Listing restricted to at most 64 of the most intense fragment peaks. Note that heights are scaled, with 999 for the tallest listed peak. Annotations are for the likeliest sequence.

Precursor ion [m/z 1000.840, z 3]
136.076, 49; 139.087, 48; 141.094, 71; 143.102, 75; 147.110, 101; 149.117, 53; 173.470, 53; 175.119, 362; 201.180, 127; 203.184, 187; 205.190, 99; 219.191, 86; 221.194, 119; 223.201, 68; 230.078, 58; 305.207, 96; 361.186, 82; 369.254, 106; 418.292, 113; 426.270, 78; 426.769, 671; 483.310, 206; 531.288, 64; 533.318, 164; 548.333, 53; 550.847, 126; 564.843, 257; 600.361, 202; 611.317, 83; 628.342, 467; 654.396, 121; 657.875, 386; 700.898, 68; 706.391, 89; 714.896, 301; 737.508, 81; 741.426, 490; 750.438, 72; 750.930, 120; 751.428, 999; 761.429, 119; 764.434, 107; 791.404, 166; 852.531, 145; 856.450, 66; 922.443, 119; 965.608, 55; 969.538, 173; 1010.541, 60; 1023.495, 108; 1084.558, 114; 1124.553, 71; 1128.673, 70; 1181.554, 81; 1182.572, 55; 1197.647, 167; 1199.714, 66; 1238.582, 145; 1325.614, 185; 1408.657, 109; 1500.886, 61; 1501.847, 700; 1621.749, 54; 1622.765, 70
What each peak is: 175.119 -> y1 +R, 361.186 -> y3 +AD, 531.288 -> y5 +GI, 628.342 -> y6 +P, 791.404 -> y7 +Y, 922.443 -> y8 +M, 1023.495 -> y9 +T, 1124.553 -> y10 +T, 1181.554 -> y11 +G, 1238.582 -> y12 +G, 1325.614 -> y13 +S, 737.508 -> b1 +(itraq8)-K(itraq8), 369.254 -> b1++, 852.531 -> b2 +D, 426.769 -> b2++, 965.608 -> b3 +L, 483.310 -> b3++, 1128.673 -> b4 +Y, 564.843 -> b4++, 1199.714 -> b5 +A, 600.361 -> b5++, 657.875 -> b6++ +N(deam), 714.896 -> b7++ +N, 764.434 -> b8++ +V, 611.317 -> y6-NH3, 1621.749 -> y16-CH4SO, 706.391 -> b7-NH3++, 230.078 -> int. N(deam)N, 136.076 -> immonium Y, 1622.765 -> y16-CH4SO isotope
Call: (itraq8)-K(itraq8)DLYAN(deam)NVM(ox)SGGTTMYPGIADR selected as M+1
Confidence: good
PTMs: an iTRAQ 8-plex tag on the N-terminus, an iTRAQ 8-plex tag on K1, deamidation on N6 and oxidation on M9 | Molecular formula: C115[13C]14H207N33[15N]2O42S2 | Theoretical neutral mass: 2998.4990 Da | Intensity explained: 49% | Bond coverage: 19 of 21 | Neutral mass: 2999.498 Da (M+1 peak) | Order not fixed by the main ion series: G18-I19, A20-D21

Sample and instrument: The origin of the sample is Sus scrofa domesticus. Experimental condition: run type: fraction series; strain: Duroc x Landrace x Large White crossbred; material: longissimus dorsi skeletal muscle; multiplexed diets: control (1.31% lysine), lysine deficiency (0.83% lysine), lysine rescue, pooled reference; fraction: 14. Digestion: trypsin. Acquisition: HCD on Orbitrap Fusion.